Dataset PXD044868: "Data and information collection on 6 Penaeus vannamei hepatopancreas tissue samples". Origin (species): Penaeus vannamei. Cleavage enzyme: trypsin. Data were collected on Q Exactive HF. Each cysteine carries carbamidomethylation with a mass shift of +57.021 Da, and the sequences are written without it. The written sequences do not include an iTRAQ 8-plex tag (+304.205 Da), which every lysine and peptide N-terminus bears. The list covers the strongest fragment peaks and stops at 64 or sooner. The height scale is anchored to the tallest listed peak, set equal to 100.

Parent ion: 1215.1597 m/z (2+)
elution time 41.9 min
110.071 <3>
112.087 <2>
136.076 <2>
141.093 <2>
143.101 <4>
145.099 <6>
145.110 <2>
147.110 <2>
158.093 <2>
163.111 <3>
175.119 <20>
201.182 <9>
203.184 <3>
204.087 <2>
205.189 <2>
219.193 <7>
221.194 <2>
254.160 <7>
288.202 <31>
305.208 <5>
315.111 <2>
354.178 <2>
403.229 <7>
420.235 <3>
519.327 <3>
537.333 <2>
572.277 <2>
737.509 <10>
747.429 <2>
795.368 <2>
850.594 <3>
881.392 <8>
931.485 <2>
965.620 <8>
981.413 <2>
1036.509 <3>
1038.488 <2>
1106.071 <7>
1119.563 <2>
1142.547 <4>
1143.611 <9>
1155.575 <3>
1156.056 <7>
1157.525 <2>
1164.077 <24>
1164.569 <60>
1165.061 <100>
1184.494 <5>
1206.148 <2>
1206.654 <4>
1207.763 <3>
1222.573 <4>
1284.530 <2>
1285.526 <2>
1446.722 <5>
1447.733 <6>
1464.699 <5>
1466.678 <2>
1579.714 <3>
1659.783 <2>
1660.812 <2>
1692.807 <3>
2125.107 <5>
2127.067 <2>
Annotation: Imm-R-NH3 112.087; Imm-Y 136.076; y1-NH3+ 158.093; y1+ 175.119; y2+ 288.202; y3+ 403.229; b1+ 737.509; y6+ 795.368; b2+ 850.594; b3+ 965.620; y8+ 1036.509; parent-H2O++ 1206.148; parent-NH3++ 1206.654; b5+ 1207.763; y10+ 1222.573; y12+ 1464.699; y13+ 1579.714; y14+ 1692.807; b13-NH3+ 2125.107
Putative peptide: KIDIEGELQYNDDLR - confident
PTMs: only the fixed ones
Chemical formula: C92[13C]14H173N27[15N]2O35
Precursor mass error: -0.4 ppm
Share of listed intensity explained: 26%
Bonds covered: 9 of 14
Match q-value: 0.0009
Taxon: Penaeus vannamei
Residues whose order the peaks leave open: I4-E5, G6-E7, L8-Q9, Y10-D12